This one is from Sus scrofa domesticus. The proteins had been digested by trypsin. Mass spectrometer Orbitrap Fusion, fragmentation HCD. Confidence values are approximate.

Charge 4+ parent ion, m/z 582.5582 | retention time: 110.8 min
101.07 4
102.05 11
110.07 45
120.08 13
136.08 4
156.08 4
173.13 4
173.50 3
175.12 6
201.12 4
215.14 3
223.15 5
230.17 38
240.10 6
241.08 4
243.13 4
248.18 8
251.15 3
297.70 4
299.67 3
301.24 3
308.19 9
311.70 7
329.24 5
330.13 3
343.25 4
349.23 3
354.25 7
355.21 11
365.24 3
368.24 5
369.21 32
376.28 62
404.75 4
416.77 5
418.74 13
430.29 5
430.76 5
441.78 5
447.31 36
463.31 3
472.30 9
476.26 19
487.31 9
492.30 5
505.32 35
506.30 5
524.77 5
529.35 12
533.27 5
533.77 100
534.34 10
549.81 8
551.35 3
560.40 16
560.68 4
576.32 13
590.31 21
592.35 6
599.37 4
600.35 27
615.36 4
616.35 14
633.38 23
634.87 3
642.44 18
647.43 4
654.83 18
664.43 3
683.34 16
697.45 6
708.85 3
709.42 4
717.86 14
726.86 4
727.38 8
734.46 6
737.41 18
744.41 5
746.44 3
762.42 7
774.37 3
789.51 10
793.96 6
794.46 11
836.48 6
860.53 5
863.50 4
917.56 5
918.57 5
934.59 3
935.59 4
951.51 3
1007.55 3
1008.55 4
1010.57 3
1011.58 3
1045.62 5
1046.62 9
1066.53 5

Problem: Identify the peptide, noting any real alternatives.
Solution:
1. [+229.1629]-LEQHVDDLEGSLEQEK[+229.1629] (99%)

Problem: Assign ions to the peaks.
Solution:
* 533.77 = b7++
* 376.28 = y1
* 110.07 = imm. H
* 230.17 = cleaved tag
* 505.32 = y2
* 369.21 = b4++
* 600.35 = b3
* 633.38 = y3
* 590.31 = b8++
* 476.26 = b6++
* 654.83 = b9++
* 737.41 = b4
* 683.34 = b10++
* 717.86 = b11-H2O++
* 616.35 = y3-NH3
* 418.74 = b5++
* 102.05 = imm. E
* 308.19 = y3-H2O++
* 472.30 = b2
* 487.31 = y2-H2O
* 762.42 = y4
* 836.48 = b5
* 744.41 = y4-H2O
* 524.77 = b7-H2O++
* 1066.53 = b7
* 726.86 = b11++
* 709.42 = a4
* 615.36 = y3-H2O
* 173.13 = internal-SL-CO
* 343.25 = b1
* 243.13 = internal-LE
* 101.07 = imm. Q
* 201.12 = internal-SL
* 951.51 = b6
* 215.14 = internal-LE-CO
* 330.13 = internal-VDD

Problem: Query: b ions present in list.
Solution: b1, b2, b3, b4, b5, b6, b7, b8, b9, b10 and b11.

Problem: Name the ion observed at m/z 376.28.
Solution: m/z 376.28 is y1: the last residue (K), charge 1+.